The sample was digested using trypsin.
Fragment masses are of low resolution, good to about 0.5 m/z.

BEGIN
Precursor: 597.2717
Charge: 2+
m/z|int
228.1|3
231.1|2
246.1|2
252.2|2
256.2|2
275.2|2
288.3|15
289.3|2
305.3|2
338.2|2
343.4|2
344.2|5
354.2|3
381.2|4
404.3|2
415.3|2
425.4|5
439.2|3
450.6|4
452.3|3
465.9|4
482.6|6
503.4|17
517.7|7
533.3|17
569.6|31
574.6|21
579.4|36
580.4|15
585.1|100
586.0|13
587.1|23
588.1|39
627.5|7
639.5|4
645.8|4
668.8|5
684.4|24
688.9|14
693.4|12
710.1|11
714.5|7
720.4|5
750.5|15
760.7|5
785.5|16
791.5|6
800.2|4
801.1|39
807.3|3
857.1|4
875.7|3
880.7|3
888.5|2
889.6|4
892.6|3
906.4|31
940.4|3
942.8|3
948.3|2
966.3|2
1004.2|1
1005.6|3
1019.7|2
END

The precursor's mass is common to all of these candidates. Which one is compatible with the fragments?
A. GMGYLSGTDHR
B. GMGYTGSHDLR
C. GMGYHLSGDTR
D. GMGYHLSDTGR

B
Ion matches (b and y): 7 for A, 11 for B, 6 for C and 6 for D.

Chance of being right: 0.99
Ions assigned:
228.1 b3-H2O
246.1 b3
288.3 y2
381.2 a4
503.4 y9^2
588.1 p-H2O^2
627.5 y5
684.4 y6
785.5 y7
791.5 b8
888.5 b9-H2O
906.4 b9
1005.6 y9
1019.7 b10